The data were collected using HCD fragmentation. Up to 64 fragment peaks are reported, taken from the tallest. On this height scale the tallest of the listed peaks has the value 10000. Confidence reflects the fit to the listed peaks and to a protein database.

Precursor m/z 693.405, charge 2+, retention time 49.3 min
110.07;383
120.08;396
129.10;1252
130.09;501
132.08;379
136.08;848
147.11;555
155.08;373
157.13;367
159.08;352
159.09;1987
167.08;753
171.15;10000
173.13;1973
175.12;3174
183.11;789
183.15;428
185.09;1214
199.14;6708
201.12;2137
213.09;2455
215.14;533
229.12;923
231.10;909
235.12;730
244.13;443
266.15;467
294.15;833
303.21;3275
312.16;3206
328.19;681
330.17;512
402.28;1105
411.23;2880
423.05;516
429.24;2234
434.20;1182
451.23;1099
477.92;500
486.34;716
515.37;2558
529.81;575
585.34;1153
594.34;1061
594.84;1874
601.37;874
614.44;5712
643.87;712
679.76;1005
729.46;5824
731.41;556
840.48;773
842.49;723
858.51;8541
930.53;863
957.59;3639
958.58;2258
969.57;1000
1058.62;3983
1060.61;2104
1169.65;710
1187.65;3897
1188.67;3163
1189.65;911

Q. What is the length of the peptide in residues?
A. It has 12 residues.

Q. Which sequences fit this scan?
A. VVETVEDVIVRK
ID confidence: 99%

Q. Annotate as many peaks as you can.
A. a2 171.15; y7 858.51; b2 199.14; y6 729.46; y5 614.44; y9 1058.62; y10 1187.65; y8 957.59; y2 303.21; VET-H2O internal 312.16; b4-H2O 411.23; y4 515.37; ET-H2O internal 213.09; b4 429.24; TV internal 201.12; TV-CO internal 173.13; y1-H2O 129.10; y10-H2O^2 585.34; y3 402.28; y10^2 594.34; VE internal 229.12; ET internal 231.10; TV-H2O internal 183.11; y7-H2O 840.48; y11^2 643.87; y10-H2O 1169.65; b3 328.19; y9^2 529.81; y1 147.11; VET internal 330.17; y1-NH3 130.09

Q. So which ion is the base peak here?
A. Peak at m/z 171.15, assigned a2: the first 2 residues (VV), charge 1+, minus CO.

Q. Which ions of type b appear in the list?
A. b2, b3 and b4.